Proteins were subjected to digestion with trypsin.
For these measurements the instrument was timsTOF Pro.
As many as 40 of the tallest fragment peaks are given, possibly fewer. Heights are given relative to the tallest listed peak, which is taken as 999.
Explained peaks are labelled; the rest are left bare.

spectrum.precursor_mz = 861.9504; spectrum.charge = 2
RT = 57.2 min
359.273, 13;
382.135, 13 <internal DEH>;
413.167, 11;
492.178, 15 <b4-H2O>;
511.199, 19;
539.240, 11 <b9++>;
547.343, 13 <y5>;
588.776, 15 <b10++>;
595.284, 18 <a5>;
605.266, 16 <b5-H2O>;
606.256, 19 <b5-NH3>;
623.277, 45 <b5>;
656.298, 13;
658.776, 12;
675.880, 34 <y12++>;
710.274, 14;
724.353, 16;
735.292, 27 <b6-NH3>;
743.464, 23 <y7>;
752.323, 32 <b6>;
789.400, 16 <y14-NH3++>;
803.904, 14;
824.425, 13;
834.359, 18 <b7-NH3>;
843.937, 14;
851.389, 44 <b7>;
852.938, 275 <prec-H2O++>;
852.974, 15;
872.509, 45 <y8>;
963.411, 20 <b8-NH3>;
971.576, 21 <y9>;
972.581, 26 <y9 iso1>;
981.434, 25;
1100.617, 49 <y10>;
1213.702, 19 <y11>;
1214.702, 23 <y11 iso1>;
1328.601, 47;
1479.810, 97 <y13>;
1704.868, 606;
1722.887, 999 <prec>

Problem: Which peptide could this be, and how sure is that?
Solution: QDEHLEVEPVTSVLK
Confidence: 99%
Lower-ranked matches: nothing close

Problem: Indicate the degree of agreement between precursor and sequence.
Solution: theoretical_mz=861.9491; error=+1.5 ppm.

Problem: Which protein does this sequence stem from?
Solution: Vascular cell adhesion protein 1 isoform X1 (LOC106598299, A0A1S3QXK6, Salmo salar), residues 189 to 203.

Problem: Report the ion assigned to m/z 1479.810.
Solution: Assignment for m/z 1479.810: y13, i.e. the last 13 residues (EHLEVEPVTSVLK), charge 1+.